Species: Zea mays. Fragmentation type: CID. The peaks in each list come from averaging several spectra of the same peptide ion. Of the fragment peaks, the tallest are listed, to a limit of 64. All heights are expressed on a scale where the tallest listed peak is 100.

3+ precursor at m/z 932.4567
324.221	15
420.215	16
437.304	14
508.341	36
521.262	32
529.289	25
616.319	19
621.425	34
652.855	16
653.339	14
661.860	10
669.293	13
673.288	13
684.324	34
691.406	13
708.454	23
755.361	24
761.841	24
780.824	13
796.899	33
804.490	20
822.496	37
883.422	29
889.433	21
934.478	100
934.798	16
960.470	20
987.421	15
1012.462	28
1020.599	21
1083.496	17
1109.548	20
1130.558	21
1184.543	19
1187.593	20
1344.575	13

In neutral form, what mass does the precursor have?
Take the m/z, subtract 1.00728, multiply what remains by 3, and you get 2794.348 Da.

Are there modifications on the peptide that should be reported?
Yes. Modification entry: carbamidomethylation on C15.

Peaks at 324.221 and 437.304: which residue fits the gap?
The spacing comes out at 113.083. That corresponds to leucine or isoleucine (L/I), residue mass 113.084.

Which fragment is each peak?
420.215 (y(3)), 521.262 (y(4)), 684.324 (y(5)), 755.361 (y(6)), 883.422 (y(7)), 1012.462 (y(8)), 1083.496 (y(9)), 1184.543 (y(10)), 1344.575 (y(11)), 780.824 (y(13)(2+)), 987.421 (y(17)(2+)), 324.221 (b(3)), 437.304 (b(4)), 508.341 (b(5)), 621.425 (b(6)), 708.454 (b(7)), 822.496 (b(8)), 1020.599 (b(10)), 804.490 (b(8)-18)

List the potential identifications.
PIILALSNPTSQSEC(cam)TAEQAYTWSK
P(correct): 0.99